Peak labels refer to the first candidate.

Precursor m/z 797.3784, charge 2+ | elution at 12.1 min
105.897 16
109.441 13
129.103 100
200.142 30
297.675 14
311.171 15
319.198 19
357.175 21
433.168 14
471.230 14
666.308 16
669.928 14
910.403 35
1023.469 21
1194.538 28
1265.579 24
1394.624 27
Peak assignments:
y1-18 129.103
b2 200.142
b3-18 311.171
y3 319.198
y6 666.308
y8 910.403
y9 1023.469
y11 1194.538
y12 1265.579
y13 1394.624
Sequences that fit:
  AKEAGNLEDSEMTAK (prob. 0.90)
Mods: none
Elemental formula: C64H108N18O27S
Theoretical neutral mass: 1592.7352 Da
Share of listed intensity explained: 75%
From protein: Small ribosomal subunit protein mS43 (MRP1, P10662)
Measured neutral mass: 1592.742 Da
Residues whose order the peaks leave open: A1-K2, G5-N6, E8-D9, S10-M12, T13-K15

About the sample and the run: Sampled organism(s): Saccharomyces cerevisiae. Percoll-gradient purified mitochondria from YPGlyA-grown cells, guanidine lysis, acetone precipitation, tryptic digestion; Evosep One with Orbitrap Exploris 480, DDA positive mode; searches include phosphoadenosine (HKSTY) and phosphorylation variable modifications. Sample conditions: material: mitochondria; genotype: fmp40 deletion; method: Orbitrap Exploris 480, DDA positive mode. Digestion enzyme: trypsin. These are HCD spectra.